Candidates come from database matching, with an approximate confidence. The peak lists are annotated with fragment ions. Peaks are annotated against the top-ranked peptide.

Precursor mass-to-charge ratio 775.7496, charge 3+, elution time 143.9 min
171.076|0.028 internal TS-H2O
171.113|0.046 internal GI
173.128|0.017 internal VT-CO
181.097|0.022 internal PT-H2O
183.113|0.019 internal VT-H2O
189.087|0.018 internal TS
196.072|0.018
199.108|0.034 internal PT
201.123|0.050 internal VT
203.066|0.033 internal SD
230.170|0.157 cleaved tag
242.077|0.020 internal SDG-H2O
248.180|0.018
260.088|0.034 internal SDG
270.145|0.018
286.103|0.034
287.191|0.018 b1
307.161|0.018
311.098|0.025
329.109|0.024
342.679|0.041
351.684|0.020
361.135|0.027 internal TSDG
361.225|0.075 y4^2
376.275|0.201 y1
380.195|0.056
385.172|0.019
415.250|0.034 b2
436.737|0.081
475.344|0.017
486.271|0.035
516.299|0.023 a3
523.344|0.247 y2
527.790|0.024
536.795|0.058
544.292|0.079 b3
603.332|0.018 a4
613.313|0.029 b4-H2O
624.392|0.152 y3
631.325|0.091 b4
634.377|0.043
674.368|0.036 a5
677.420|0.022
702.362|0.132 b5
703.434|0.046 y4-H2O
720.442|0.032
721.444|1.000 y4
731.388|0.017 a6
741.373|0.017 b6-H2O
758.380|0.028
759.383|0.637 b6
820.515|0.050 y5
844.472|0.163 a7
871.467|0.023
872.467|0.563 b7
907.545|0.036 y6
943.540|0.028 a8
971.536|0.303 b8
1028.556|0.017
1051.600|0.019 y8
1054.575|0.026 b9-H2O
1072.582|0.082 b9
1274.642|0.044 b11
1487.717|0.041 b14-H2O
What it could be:
1. [+229.1629]-GQESAGIVTSDGSSVPTFK[+229.1629]: high
Chemical formula: C95[13C]8H167N23[15N]2O35; Theoretical neutral mass: 2324.2266 Da; Backbone bonds with an ion: 16 of 18; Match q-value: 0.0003; Precursor neutral mass: 2324.227 Da; Order not fixed by the main ion series: S10-D11, G12-S13

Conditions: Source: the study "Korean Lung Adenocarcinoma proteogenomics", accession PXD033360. organism=Homo sapiens. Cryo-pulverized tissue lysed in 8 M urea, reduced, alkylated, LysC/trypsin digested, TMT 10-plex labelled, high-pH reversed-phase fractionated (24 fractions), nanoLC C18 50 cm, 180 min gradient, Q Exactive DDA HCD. The sample: material: lung tissue; clinical group: never-smoker lung adenocarcinoma without EGFR or ALK alteration; extract: tryptic peptides, high-pH reversed-phase fraction, global proteome; fraction: 12. Peptides were generated by digestion with trypsin. MS/MS on Q Exactive, fragmentation by HCD.